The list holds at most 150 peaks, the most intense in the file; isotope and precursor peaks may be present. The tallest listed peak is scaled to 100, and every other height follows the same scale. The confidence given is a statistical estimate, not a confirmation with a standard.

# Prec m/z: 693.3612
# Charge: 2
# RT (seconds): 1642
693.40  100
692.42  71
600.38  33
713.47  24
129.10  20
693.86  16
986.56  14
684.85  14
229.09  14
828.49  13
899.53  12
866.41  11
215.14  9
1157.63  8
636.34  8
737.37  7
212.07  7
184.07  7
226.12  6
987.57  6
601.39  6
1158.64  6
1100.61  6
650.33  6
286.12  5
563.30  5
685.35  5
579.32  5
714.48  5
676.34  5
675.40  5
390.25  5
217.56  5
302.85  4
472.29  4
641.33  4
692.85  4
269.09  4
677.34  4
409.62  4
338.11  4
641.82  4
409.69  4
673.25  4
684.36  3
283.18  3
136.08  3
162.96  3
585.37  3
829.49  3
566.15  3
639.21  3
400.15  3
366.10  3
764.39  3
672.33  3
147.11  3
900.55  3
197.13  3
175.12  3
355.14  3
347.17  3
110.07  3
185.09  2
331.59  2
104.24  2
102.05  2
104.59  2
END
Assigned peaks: 147.11 [y1 +K]; 390.25 [y3 +SR]; 600.38 [y5 +PL]; 713.47 [y6 +L]; 828.49 [y7 +D]; 899.53 [y8 +A]; 986.56 [y9 +S]; 1100.61 [y10 +N]; 1157.63 [y11 +G]; 579.32 [y11^2]; 636.34 [y12^2 +N]; 229.09 [b2 +NN]; 286.12 [b3 +G]; 400.15 [b4 +N]; 673.25 [b7 +SAD]; 129.10 [y1-H2O]; 212.07 [b2-NH3]; 269.09 [b3-NH3]; 684.36 [p-H2O^2]; 684.85 [p-NH3^2]; 601.39 [y5 isotope]; 685.35 [p-NH3^2 isotope]; 714.48 [y6 isotope]; 829.49 [y7 isotope]; 1158.64 [y11 isotope]
Sequences that fit:
* NNGNSADLPLSRK: 0.99
Modifications: none; Share of listed intensity explained: 40%; Bonds covered: 10 of 12; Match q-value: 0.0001; From protein: OTU domain-containing protein 4 (Otud4, B2RRE7); Residues: 232-244; Organism: Mus musculus; Residues the ladder does not order: P9-L10, S11-R12

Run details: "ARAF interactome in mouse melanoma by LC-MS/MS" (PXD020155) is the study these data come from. The sample was taken from Mus musculus. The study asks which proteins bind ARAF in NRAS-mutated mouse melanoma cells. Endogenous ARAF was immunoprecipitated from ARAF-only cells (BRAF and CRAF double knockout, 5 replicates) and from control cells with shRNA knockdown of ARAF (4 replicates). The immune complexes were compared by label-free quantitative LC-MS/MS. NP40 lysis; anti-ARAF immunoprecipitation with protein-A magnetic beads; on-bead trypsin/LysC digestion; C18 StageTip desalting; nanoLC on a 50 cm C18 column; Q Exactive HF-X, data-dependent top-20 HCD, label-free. Recorded for this sample: strain: NRAS-mutated mouse melanoma cells; material: cultured melanoma cells; medium: HAM F-12 with 10% fetal bovine serum; extract: anti-ARAF immunoprecipitation, on-bead tryptic digest. The proteins underwent trypsin digestion. Which instrument and fragmentation? Q Exactive HF-X and HCD.